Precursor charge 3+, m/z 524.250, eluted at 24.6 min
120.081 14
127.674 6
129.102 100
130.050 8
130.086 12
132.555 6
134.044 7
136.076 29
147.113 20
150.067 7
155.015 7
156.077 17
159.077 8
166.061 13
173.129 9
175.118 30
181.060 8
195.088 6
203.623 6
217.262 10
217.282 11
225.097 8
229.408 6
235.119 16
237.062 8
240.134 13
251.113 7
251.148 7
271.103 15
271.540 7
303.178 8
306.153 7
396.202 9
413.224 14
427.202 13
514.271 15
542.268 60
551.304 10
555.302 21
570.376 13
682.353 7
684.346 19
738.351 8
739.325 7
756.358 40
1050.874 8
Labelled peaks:
| m/z | ion |
|---|---|
| 134.04 | y1+ |
| 271.10 | y2+ |
| 427.20 | y3+ |
| 555.30 | y4+ |
| 684.35 | y5+ |
| 413.22 | b4+ |
| 542.27 | b5+ |
| 756.36 | b7+ |
| 396.20 | b4-NH3+ |
| 738.35 | b7-H2O+ |
| 739.33 | b7-NH3+ |
| 514.27 | a5+ |
| 551.30 | internal EKRH |
Plausible peptides:
  QRGAEVDMEKRHD (0.99)
Share of listed intensity explained: 35%; Bonds covered: 8 of 12; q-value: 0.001; Precursor neutral mass: 1569.728 Da

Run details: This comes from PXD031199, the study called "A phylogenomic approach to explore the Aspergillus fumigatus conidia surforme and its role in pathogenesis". Conditions of this sample: material: conidial surface peptides (trypsin shaving); medium: potato dextrose agar. enzyme=trypsin. Spectrometer: Q Exactive HF.